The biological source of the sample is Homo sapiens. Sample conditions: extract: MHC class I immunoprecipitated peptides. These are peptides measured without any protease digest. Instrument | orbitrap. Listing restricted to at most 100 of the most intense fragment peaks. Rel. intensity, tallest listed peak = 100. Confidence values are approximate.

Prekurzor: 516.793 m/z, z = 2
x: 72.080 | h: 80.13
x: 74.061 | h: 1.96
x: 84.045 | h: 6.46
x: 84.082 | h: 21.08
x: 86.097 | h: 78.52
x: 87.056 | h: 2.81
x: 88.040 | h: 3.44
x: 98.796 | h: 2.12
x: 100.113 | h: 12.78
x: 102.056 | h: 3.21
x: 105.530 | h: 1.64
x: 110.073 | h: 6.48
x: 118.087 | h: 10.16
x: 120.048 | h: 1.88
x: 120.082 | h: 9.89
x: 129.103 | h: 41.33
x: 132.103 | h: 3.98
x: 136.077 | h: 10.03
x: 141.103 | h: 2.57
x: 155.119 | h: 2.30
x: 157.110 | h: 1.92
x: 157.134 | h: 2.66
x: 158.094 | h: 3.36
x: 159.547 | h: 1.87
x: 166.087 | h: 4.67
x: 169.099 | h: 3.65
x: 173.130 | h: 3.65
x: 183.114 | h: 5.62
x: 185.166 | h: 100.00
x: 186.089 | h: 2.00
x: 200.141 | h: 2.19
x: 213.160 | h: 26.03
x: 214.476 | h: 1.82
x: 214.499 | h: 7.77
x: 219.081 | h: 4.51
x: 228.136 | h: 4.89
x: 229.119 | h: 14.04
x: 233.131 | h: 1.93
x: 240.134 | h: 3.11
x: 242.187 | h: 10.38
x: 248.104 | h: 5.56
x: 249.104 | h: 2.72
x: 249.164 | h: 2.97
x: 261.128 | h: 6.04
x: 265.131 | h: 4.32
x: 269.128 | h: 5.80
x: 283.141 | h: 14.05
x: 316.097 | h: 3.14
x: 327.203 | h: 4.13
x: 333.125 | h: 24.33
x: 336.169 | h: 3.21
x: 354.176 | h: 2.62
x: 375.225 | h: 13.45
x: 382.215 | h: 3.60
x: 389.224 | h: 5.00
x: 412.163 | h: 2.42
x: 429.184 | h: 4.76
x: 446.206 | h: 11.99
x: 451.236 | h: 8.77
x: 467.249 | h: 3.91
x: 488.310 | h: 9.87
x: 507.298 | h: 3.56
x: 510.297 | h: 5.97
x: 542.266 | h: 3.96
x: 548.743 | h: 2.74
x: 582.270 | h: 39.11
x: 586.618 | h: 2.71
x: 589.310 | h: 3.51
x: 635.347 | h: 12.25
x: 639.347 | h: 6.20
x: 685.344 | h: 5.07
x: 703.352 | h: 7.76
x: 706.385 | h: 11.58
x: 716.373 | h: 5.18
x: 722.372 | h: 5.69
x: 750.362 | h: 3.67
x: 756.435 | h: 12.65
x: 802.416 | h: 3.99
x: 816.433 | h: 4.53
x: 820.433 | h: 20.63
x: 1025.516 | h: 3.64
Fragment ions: 118.087 (y(1) +V) | 375.225 (y(3) +KE) | 488.310 (y(4) +L) | 635.347 (y(5) +M[Oxidation]) | 706.385 (y(6) +A) | 820.433 (y(7) +N) | 213.160 (b(2) +VL) | 327.203 (b(3) +N) | 229.119 (y(2)-H2O) | 802.416 (y(7)-H2O) | 185.166 (a(2)) | 158.094 (internal NA-CO) | 186.089 (internal NA) | 200.141 (internal LN-CO) | 219.081 (internal AM[Oxidation]) | 228.136 (internal LN) | 233.131 (internal M[Oxidation]L-CO) | 242.187 (internal LK) | 261.128 (internal M[Oxidation]L) | 333.125 (internal NAM[Oxidation]) | 389.224 (internal M[Oxidation]LK) | 446.206 (internal LNAM[Oxidation]) | 72.080 (immonium V) | 84.045 (immonium E-H2O) | 84.082 (immonium K-NH3) | 86.097 (immonium L/I) | 87.056 (immonium N) | 102.056 (immonium E)
Likeliest peptide: VLNAM[Oxidation]LKEV - 99%
Mods: oxidation on M5; Theoretical neutral mass: 1031.5685 Da; Bonds covered: 6 of 8; Measured neutral mass: 1031.571 Da; Order taken from the database: V1-L2, K7-E8